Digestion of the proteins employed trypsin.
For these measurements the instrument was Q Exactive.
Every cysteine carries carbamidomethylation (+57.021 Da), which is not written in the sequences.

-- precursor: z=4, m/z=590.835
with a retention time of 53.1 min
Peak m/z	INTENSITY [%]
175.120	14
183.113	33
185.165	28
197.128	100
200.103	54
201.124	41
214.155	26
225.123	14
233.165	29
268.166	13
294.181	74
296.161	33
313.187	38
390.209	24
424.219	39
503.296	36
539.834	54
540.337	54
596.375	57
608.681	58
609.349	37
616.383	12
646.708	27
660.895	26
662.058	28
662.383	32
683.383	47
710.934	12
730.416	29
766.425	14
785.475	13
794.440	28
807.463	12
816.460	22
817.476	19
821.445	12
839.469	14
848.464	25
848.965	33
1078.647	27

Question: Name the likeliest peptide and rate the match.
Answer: (-17.03)-QLAQIKEM(+15.99)VELPLRHPALFK
How sure: high, 99%
Competing matches: none close

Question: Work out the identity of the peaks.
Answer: y2 at 294.181, y9 at 1078.647, y9^2+ at 539.834, y10^2+ at 596.375, y11^2+ at 660.895, y14^2+ at 848.464, y15^3+ at 608.681, b2 at 225.123, b3 at 296.161, b4 at 424.219, b7 at 794.440, y14-H2O^2+ at 839.469, a2 at 197.128, a3 at 268.166, int(AQ) at 200.103, int(LAQ) at 313.187, y9^2+ isotope at 540.337, y14^2+ isotope at 848.965

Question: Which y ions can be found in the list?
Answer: y2, y9, y10, y11, y14 and y15.

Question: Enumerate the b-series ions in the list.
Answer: b2, b3, b4 and b7.

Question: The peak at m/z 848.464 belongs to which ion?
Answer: The peak at m/z 848.464 is y14^2+: the last 14 residues (EMVELPLRHPALFK), charge 2+.